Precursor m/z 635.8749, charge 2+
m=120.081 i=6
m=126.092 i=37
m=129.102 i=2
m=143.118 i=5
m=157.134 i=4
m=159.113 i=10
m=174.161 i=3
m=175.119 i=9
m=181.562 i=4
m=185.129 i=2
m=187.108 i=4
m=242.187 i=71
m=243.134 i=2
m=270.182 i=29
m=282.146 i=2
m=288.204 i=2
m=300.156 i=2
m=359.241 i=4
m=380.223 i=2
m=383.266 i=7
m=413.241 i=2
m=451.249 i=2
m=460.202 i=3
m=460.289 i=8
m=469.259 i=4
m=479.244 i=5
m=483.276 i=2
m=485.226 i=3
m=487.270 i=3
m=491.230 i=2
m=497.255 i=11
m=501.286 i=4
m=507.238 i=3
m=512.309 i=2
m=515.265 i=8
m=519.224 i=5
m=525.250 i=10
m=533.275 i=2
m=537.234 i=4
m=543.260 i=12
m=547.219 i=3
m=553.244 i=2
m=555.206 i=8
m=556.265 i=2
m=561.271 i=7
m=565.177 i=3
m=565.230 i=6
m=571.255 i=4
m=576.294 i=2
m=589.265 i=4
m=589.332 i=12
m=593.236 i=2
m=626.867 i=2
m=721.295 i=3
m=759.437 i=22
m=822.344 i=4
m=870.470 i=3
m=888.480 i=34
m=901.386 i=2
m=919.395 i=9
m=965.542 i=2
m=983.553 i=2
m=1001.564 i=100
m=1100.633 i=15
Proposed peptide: K(+42.01)VLEK(+42.01)ETALR, 90%
Mass error: +4.7 ppm
Explained intensity: 69%
Bond coverage: 9 of 9
Species: Saccharomyces cerevisiae
Measured neutral mass: 1269.735 Da
Residues the ladder does not order: none
Fragment assignments:
m=120.081 i=6 (unknown)
m=126.092 i=37 (immonium K(ac)-NH3)
m=129.102 i=2 (unknown)
m=143.118 i=5 (a1+)
m=157.134 i=4 (int. AL-CO)
m=159.113 i=10 (unknown)
m=174.161 i=3 (unknown)
m=175.119 i=9 (y1+)
m=181.562 i=4 (unknown)
m=185.129 i=2 (int. AL)
m=187.108 i=4 (unknown)
m=242.187 i=71 (a2+)
m=243.134 i=2 (int. LE)
m=270.182 i=29 (b2+)
m=282.146 i=2 (int. EK(+42.01)-H2O)
m=288.204 i=2 (y2+)
m=300.156 i=2 (int. EK(+42.01))
m=359.241 i=4 (y3+)
m=380.223 i=2 (y6++)
m=383.266 i=7 (b3+)
m=413.241 i=2 (int. LEK(+42.01))
m=451.249 i=2 (unknown)
m=460.202 i=3 (unknown)
m=460.289 i=8 (y4+)
m=469.259 i=4 (unknown)
m=479.244 i=5 (unknown)
m=483.276 i=2 (unknown)
m=485.226 i=3 (unknown)
m=487.270 i=3 (unknown)
m=491.230 i=2 (unknown)
m=497.255 i=11 (unknown)
m=501.286 i=4 (y8++)
m=507.238 i=3 (unknown)
m=512.309 i=2 (b4+)
m=515.265 i=8 (unknown)
m=519.224 i=5 (unknown)
m=525.250 i=10 (unknown)
m=533.275 i=2 (unknown)
m=537.234 i=4 (unknown)
m=543.260 i=12 (unknown)
m=547.219 i=3 (unknown)
m=553.244 i=2 (unknown)
m=555.206 i=8 (unknown)
m=556.265 i=2 (unknown)
m=561.271 i=7 (unknown)
m=565.177 i=3 (unknown)
m=565.230 i=6 (unknown)
m=571.255 i=4 (unknown)
m=576.294 i=2 (unknown)
m=589.265 i=4 (unknown)
m=589.332 i=12 (y5+)
m=593.236 i=2 (unknown)
m=626.867 i=2 (p-H2O++)
m=721.295 i=3 (unknown)
m=759.437 i=22 (y6+)
m=822.344 i=4 (unknown)
m=870.470 i=3 (y7-H2O+)
m=888.480 i=34 (y7+)
m=901.386 i=2 (unknown)
m=919.395 i=9 (unknown)
m=965.542 i=2 (b8-H2O+)
m=983.553 i=2 (unknown)
m=1001.564 i=100 (y8+)
m=1100.633 i=15 (y9+)

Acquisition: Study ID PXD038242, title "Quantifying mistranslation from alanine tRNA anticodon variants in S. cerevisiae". Sample organism: Saccharomyces cerevisiae. The sample: material: cells; medium: medium lacking leucine and uracil. The protease here was trypsin. Precursors were fragmented using HCD; instrument: Orbitrap Eclipse.